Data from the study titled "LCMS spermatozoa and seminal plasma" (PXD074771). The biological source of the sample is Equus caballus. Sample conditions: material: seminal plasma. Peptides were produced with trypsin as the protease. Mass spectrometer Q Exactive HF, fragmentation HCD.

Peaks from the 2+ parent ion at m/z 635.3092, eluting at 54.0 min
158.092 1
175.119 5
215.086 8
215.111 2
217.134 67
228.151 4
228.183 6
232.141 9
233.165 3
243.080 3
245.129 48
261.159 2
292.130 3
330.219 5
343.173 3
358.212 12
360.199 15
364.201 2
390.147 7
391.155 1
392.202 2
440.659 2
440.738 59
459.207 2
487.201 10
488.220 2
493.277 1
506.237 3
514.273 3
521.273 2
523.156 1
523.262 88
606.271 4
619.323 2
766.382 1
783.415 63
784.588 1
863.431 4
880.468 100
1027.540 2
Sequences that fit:
1. C[Pyro-carbamidomethyl]VFPFIYQGR (75%)
2. other (25%)
Matched peaks: 158.092: y1-17, 175.119: y1, 215.086: a2, 215.111: y2-17, 217.134: internal FP-28, 232.141: y2, 233.165: internal FI-28, 243.080: b2, 245.129: internal FP, 261.159: internal FI, 292.130: internal YQ, 343.173: y3-17, 358.212: internal PFI, 360.199: y3, 390.147: b3, 440.738: y7^2, 459.207: a4, 487.201: b4, 506.237: y4-17, 514.273: y8^2, 521.273: internal PFIY, 523.262: y4, 619.323: y5-17, 766.382: y6-17, 783.415: y6, 880.468: y7, 1027.540: y8